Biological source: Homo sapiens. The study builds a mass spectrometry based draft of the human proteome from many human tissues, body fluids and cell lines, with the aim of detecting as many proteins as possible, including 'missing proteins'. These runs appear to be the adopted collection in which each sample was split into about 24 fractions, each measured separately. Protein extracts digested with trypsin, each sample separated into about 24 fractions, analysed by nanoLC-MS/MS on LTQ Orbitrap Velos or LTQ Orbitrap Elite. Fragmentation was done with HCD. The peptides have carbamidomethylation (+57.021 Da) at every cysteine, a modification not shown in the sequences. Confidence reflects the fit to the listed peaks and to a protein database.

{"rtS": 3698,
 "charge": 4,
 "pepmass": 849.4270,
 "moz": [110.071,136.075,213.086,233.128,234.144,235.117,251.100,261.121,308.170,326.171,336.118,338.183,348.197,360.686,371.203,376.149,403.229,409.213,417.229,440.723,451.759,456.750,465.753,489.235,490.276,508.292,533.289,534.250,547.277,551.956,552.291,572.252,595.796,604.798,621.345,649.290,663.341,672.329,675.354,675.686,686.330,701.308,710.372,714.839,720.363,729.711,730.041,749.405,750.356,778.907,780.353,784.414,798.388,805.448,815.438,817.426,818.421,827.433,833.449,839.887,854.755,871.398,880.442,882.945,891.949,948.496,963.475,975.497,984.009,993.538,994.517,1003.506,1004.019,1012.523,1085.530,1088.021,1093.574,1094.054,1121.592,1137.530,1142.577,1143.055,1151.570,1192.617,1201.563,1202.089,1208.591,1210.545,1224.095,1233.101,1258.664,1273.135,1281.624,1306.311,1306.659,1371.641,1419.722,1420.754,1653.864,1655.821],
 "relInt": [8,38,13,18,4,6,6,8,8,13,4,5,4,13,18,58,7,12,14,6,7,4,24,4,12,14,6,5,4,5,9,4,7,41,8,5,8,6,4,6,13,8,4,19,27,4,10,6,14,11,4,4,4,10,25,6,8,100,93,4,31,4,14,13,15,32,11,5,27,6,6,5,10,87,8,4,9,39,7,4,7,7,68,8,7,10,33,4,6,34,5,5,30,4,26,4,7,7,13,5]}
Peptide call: [+42.0106]-KHSLPDLPYDYGALEPHINAQIMQLHHSK, 0.99
Chemical formula: C153H232N42O44S; Share of listed intensity explained: 88%; Cleavages seen: 23 of 28; Protein's organism: Homo sapiens; Stretches of unproven order: K1-H2, S3-L4, P5-D6, L25-H26, S28-K29
Labelled peaks:
- imm. H, 110.071
- imm. Y, 136.075
- PD internal, 213.086
- PY-CO internal, 233.128
- y_2, 234.144
- PH internal, 235.117
- PY internal, 261.121
- b_2, 308.170
- LPD internal, 326.171
- DYG internal, 336.118
- HSL internal, 338.183
- b_6 2+, 360.686
- y_3, 371.203
- PYD internal, 376.149
- b_7 2+, 417.229
- y_7 2+, 440.723
- b_8-H2O 2+, 456.750
- b_8 2+, 465.753
- DLPY internal, 489.235
- b_4-H2O, 490.276
- b_4, 508.292
- y_14 3+, 551.956
- y_9-H2O 2+, 552.291
- b_10-H2O 2+, 595.796
- b_10 2+, 604.798
- y_5, 621.345
- y_18 3+, 675.354
- y_18 3+ 13C, 675.686
- b_11 2+, 686.330
- PDLPYD internal, 701.308
- y_12 2+, 710.372
- b_12 2+, 714.839
- b_6, 720.363
- y_19 3+, 729.711
- y_19 3+ 13C, 730.041
- y_6, 749.405
- b_13 2+, 750.356
- y_13 2+, 778.907
- b_14-NH3 2+, 798.388
- a_7, 805.448
- b_7-H2O, 815.438
- y_14-H2O 2+, 818.421
- y_14 2+, 827.433
- b_7, 833.449
- y_22 3+, 854.755
- y_7, 880.442
- y_15-H2O 2+, 882.945
- y_15 2+, 891.949
- y_16 2+, 948.496
- y_17-NH3 2+, 975.497
- y_17 2+, 984.009
- y_8, 993.538
- y_18-H2O 2+, 1003.506
- y_18-NH3 2+, 1004.019
- y_18 2+, 1012.523
- y_19-NH3 2+, 1085.530
- b_9, 1093.574
- y_19 2+, 1094.054
- y_9, 1121.592
- y_20-H2O 2+, 1142.577
- y_20-NH3 2+, 1143.055
- y_20 2+, 1151.570
- y_10, 1192.617
- b_10, 1208.591
- y_21-H2O 2+, 1224.095
- y_21 2+, 1233.101
- y_22 2+, 1281.624
- y_11, 1306.659
- b_11, 1371.641
- y_14, 1653.864